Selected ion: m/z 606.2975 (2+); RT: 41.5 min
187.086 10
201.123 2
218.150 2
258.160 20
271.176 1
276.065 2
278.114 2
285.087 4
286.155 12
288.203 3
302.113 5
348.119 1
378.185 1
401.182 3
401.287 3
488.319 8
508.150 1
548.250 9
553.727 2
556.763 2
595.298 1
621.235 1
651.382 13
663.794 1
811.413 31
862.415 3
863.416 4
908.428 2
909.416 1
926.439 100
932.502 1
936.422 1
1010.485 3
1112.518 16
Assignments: 288.20 y2; 401.29 y3; 488.32 y4; 651.38 y5; 811.41 y6; 926.44 y7; 1112.52 y8; 556.76 y8^2; 286.16 b2; 401.18 b3; 271.18 y2-NH3; 908.43 y7-H2O; 909.42 y7-NH3; 548.25 y8-NH3^2; 258.16 a2; 201.12 internal-SL; 276.07 internal-DC[+57.0215]; 302.11 internal-WD
Best match: VWDC[+57.0215]YSLLR [almost certain]
Formula: C55H82N14O15S
Precursor error: -0.0 ppm
Share of listed intensity explained: 86%
Bond coverage: 7 of 8
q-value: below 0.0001
Measured neutral mass: 1210.580 Da

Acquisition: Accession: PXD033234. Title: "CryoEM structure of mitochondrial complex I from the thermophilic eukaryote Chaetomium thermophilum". The sample comes from Thermochaetoides thermophila. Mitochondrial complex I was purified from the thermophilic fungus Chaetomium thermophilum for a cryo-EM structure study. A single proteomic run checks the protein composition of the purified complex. Recorded for this sample: material: purified mitochondrial complex I. Digestion: trypsin. Mass spectrometer Orbitrap Fusion Lumos, fragmentation HCD.